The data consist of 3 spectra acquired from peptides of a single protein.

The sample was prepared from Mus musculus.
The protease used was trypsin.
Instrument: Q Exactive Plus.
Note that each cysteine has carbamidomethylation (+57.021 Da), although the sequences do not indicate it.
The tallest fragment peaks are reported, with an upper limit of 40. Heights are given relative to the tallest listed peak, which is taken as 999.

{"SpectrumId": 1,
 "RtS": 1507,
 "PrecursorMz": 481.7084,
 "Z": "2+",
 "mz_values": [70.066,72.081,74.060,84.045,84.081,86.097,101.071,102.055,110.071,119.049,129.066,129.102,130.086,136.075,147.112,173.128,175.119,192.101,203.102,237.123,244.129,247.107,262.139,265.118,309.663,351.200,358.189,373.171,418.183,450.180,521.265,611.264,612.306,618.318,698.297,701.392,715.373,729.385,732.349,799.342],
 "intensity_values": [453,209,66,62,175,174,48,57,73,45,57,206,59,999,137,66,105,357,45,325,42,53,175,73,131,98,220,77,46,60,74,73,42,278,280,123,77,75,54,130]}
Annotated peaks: 147.112 (y1); 262.139 (y2); 611.264 (y5); 698.297 (y6); 799.342 (y7); 265.118 (b2); 129.102 (y1-H2O); 130.086 (y1-NH3); 244.129 (y2-H2O); 373.171 (y3-H2O); 247.107 (b2-H2O); 237.123 (a2); 74.060 (immonium T); 84.045 (immonium E-H2O); 84.081 (immonium K-NH3); 102.055 (immonium E); 136.075 (immonium Y)
Likeliest peptide: YTSGYEDK
Certainty: 99%

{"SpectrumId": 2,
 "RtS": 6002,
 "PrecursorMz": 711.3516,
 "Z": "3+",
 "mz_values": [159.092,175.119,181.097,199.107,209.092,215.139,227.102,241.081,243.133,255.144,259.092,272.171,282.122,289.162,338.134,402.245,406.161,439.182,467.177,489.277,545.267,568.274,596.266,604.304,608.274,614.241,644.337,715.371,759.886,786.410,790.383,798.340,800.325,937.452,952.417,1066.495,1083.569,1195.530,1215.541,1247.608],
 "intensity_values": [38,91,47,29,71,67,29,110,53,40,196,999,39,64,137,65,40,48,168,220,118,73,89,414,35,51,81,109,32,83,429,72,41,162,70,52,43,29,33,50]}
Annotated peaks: 175.119 (y1); 272.171 (y2); 545.267 (y5); 644.337 (y6); 715.371 (y7); 786.410 (y8); 1083.569 (y11); 243.133 (b2); 596.266 (b5); 798.340 (b6); 952.417 (b8); 255.144 (y2-NH3); 759.886 (y15-H2O++); 1215.541 (b11-H2O); 608.274 (b11-H2O++); 215.139 (a2); 568.274 (a5); 159.092 (immonium W)
Likeliest peptide: IETDHW(+15.99)PGPPSLAAVGTDPR
Certainty: 90%

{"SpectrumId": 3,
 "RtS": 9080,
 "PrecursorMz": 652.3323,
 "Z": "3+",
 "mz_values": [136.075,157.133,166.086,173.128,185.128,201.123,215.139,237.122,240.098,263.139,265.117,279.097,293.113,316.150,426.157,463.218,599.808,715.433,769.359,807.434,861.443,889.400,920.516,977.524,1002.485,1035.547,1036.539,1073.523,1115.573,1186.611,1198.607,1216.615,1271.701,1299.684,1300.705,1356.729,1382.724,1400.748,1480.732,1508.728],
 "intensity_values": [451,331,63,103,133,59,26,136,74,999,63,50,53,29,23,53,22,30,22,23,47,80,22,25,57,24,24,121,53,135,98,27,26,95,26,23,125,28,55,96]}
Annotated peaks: 166.086 (y1); 263.139 (y2); 185.128 (b2); 463.218 (b4); 861.443 (b7); 1073.523 (b9); 1186.611 (b10); 1299.684 (b11); 1400.748 (b12); 1382.724 (b12-H2O); 157.133 (a2); 1271.701 (a11); 215.139 (int(IT)); 237.122 (int(TY-CO)); 265.117 (int(TY)); 279.097 (int(YD)); 293.113 (int(YE)); 136.075 (immonium Y)
Likeliest peptide: AIYDIERPDLITYEPF
Certainty: 99%

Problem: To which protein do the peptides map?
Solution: Actin-binding LIM protein 1 (Ablim1, Q8K4G5).

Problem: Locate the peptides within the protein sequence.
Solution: AIYDIERPDLITYEPF (438-453), YTSGYEDK (454-461), IETDHWPGPPSLAAVGTDPR (648-667).

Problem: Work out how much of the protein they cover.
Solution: The protein has 861 residues and they cover 44 of them (5%).